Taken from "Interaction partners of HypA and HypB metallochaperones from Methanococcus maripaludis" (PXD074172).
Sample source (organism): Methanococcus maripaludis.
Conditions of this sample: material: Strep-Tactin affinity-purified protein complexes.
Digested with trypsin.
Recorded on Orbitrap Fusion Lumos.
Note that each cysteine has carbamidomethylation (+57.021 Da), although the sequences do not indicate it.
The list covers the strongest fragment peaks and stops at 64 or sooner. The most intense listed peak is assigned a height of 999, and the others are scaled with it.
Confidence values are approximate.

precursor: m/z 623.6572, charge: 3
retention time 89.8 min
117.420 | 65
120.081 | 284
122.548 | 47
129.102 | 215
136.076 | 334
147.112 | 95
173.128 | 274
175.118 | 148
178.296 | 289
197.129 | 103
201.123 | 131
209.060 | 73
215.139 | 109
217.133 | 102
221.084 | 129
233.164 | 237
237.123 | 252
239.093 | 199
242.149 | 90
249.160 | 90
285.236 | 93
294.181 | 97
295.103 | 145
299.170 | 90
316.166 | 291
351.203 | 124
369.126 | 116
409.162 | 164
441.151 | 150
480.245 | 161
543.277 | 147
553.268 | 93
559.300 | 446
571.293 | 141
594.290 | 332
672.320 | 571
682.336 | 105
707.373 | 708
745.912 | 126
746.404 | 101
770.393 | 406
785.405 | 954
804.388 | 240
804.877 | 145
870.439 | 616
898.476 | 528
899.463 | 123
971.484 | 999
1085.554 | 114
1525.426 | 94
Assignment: KDGLEEIITYLNEGFK
Estimated confidence: 99%
Lower-ranked matches: none
Molecular formula: C85H133N19O28
Intensity explained: 50%
Backbone bonds with an ion: 11 of 15
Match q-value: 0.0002
Observed mass: 1867.950 Da
Residues whose order the peaks leave open: K1-E5
Labelled peaks: {"120.081": "immonium F", "129.102": "y1-18", "136.076": "immonium Y", "147.112": "y1", "197.129": "internal IT-18", "215.139": "internal IT", "294.181": "y2", "351.203": "y3", "480.245": "y4", "543.277": "b5", "594.290": "y5", "672.320": "b6", "707.373": "y6", "785.405": "b7", "870.439": "y7", "971.484": "y8"}